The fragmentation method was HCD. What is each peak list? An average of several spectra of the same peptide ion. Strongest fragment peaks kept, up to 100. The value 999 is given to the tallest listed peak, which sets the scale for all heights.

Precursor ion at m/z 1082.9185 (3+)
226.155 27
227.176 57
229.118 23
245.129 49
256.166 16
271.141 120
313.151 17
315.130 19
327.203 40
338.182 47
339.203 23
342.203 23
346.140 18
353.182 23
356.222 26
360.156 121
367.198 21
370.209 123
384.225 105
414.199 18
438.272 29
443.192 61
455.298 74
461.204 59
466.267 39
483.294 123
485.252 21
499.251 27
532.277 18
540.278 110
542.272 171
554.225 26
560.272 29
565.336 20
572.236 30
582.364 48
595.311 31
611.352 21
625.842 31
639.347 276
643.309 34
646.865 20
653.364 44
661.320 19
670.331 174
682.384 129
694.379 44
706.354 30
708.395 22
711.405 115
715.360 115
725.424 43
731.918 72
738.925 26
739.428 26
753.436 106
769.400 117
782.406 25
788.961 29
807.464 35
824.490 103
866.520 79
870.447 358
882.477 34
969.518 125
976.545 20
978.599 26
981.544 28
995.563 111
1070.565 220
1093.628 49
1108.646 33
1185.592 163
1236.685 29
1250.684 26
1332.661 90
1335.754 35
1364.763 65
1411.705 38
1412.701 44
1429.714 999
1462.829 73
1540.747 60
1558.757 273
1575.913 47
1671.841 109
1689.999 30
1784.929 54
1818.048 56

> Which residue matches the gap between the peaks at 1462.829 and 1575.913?
Gap of 113.084 observed, consistent with residue mass 113.084 for leucine or isoleucine (L/I).

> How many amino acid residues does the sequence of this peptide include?
It has 29 residues.

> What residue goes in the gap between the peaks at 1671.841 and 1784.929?
The residue mass of leucine or isoleucine (L/I) is 113.084, which matches the gap of 113.088.

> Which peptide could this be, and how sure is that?
VINGVVELPKDQAVLIEPFDTVTVQGFYR, very strong, 99%

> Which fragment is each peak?
1429.714 = y12, 870.447 = y7, 639.347 = int. PKDQAV, 1558.757 = y13, 1070.565 = y9, 670.331 = y5, 542.272 = y4, 1185.592 = y10, 682.384 = b13++, 969.518 = y8, 483.294 = b5, 370.209 = int. NGVV, 360.156 = int. PFD, 271.141 = int. NGV, 769.400 = y6, 715.360 = y12++, 711.405 = b7, 540.278 = int. PKDQA, 1671.841 = y14, 384.225 = b4, 824.490 = b8, 1332.661 = y11, 455.298 = a5, 1462.829 = b14, 731.918 = b14++, 1540.747 = y13-H2O, 461.204 = int. PFDT, 227.176 = int. LI, 1818.048 = b17, 1784.929 = y15, 245.129 = int. PF, 582.364 = b6, 338.182 = y2, 1575.913 = b15, 694.379 = b7-NH3, 1412.701 = y12-H2O isotope, 327.203 = b3, 466.267 = b5-NH3, 1411.705 = y12-H2O, 807.464 = b8-NH3, 706.354 = y12-H2O++, 560.272 = int. PFDTV, 226.155 = int. PK, 356.222 = int. LIE, 342.203 = int. VEL, 229.118 = int. VE, 485.252 = y3, 367.198 = b4-NH3, 565.336 = b6-NH3, 646.865 = b12++, 661.320 = int. PFDTVT, 315.130 = int. DQA, 414.199 = int. DQAV, 256.166 = int. GVV

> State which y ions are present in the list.
y2, y3, y4, y5, y6, y7, y8, y9, y10, y11, y12, y13, y14 and y15.